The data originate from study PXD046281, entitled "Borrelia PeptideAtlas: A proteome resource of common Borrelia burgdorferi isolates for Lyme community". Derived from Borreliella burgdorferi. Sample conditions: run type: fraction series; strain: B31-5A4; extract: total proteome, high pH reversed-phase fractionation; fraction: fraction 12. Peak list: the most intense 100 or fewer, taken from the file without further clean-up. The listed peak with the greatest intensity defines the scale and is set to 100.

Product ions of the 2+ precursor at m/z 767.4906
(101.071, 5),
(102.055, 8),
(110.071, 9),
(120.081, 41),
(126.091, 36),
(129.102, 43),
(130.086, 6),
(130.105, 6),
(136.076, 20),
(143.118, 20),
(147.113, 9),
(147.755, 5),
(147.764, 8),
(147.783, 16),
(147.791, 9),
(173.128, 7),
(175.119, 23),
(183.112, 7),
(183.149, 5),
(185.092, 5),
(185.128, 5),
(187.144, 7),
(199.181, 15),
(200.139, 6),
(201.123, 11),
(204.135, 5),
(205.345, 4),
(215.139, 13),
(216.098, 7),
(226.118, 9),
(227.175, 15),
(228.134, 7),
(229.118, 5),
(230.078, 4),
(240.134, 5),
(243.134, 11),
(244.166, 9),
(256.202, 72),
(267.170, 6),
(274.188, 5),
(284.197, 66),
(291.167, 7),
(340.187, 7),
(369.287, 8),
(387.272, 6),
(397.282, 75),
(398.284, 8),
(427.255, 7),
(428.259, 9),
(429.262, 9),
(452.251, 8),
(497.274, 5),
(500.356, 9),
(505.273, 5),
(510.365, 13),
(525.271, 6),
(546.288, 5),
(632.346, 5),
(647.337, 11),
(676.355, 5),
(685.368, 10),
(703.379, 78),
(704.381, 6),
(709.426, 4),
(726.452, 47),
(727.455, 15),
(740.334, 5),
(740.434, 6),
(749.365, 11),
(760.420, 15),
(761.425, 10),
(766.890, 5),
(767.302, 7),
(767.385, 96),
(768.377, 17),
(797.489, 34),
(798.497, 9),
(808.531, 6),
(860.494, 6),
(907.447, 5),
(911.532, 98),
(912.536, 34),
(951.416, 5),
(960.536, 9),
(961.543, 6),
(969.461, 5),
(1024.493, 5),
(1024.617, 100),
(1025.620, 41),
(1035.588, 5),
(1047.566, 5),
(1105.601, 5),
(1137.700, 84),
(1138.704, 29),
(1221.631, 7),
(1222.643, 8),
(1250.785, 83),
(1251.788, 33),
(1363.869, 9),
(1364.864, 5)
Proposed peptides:
* (ac)-KLLLLNAPEIIVR - 99%
Theoretical neutral mass: 1532.9654 Da
Share of listed intensity explained: 59%
Measured neutral mass: 1532.967 Da
Stretches of unproven order: P8-E9
Marked peaks:
mz,ion
175.12,y1
274.19,y2
387.27,y3
500.36,y4
726.45,y6
797.49,y7
911.53,y8
1024.62,y9
1137.70,y10
1250.79,y11
1363.87,y12
284.20,b2
397.28,b3
510.37,b4
808.53,b7
709.43,y6-NH3
267.17,b2-NH3
143.12,a1
256.20,a2
369.29,a3
199.18,int LL-CO
200.14,int LN-CO
215.14,int EI-CO
227.18,int LL
228.13,int LN
243.13,int EI
340.19,int PEI
102.06,immonium E
398.28,b3 13C
727.46,y6 13C
798.50,y7 13C
912.54,y8 13C
1025.62,y9 13C
1138.70,y10 13C
1251.79,y11 13C
1364.86,y12 13C